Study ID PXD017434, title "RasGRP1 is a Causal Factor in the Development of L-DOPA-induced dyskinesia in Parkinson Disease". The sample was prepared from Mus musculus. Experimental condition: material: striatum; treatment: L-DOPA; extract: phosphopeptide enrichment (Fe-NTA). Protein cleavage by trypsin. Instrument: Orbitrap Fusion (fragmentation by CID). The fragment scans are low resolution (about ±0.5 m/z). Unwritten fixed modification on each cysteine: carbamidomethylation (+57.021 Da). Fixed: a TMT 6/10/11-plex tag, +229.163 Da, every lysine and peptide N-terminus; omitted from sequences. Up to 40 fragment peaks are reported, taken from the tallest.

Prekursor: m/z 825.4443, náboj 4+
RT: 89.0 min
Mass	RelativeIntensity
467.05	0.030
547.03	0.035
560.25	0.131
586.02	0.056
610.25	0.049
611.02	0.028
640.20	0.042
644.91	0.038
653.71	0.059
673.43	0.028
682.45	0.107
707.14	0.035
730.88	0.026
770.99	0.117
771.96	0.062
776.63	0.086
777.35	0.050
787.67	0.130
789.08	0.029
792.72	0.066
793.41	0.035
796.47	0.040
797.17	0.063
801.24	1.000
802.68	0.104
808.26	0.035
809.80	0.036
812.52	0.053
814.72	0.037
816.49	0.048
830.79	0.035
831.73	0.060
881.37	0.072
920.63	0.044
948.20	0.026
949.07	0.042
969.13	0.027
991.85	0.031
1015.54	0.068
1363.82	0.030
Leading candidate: DKTESVTSGPLSPEGSPSKS[Phospho]PSK
Estimated probability: 50%
Alternatives: DKTESVTSGPLSPEGS[Phospho]PSKSPSK (prob. 25%); DKTESVTSGPLSPEGSPS[Phospho]KSPSK (prob. 10%); DKTESVTSGPLSPEGSPSKSPS[Phospho]K (prob. 5%)
Protein: Beta-adducin (Add2, Q9QYB8); Species: Mus musculus; Neutral mass: 3297.748 Da
Peak labels, taking the likeliest candidate: 560.25 [y3 +PSK], 1363.82 [b9], 682.45 [b9^2+], 730.88 [b10^2+ +P], 787.67 [b11^2+ +L], 586.02 [y7-H3PO4^2+], 770.99 [y11-H3PO4^2+], 814.72 [y12-H3PO4^2+], 948.20 [y15-H3PO4^2+], 801.24 [precursor-H3PO4^4+]